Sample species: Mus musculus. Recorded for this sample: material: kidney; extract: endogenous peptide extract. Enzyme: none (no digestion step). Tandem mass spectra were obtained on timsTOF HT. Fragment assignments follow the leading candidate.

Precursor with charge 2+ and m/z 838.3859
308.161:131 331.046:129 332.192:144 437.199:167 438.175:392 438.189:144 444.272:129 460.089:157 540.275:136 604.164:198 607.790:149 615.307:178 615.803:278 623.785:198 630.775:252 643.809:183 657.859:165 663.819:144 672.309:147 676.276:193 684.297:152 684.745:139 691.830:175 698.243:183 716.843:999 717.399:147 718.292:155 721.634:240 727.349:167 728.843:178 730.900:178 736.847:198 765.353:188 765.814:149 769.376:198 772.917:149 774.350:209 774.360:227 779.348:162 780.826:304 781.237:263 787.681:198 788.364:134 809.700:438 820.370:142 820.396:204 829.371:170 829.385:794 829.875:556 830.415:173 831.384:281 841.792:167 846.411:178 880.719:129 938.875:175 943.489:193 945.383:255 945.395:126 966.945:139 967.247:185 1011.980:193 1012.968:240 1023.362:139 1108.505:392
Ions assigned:
mz,ion
332.192,y3
716.843,y12++
736.847,b12++
765.353,b13++
829.385,p-H2O++
829.875,p-NH3++
846.411,y7
945.395,b8
1108.505,y9
Leading candidate: ENPNLFDDRENKGQ
Certainty: 0.99
Formula: C69H106N22O27; Error: -1.5 ppm; Matched intensity: 26%; Bond coverage: 7 of 13; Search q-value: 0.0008; Organism: Mus musculus; Measured neutral mass: 1674.757 Da; Order taken from the database: E1-N2, P3-L5, F6-D7, R9-N11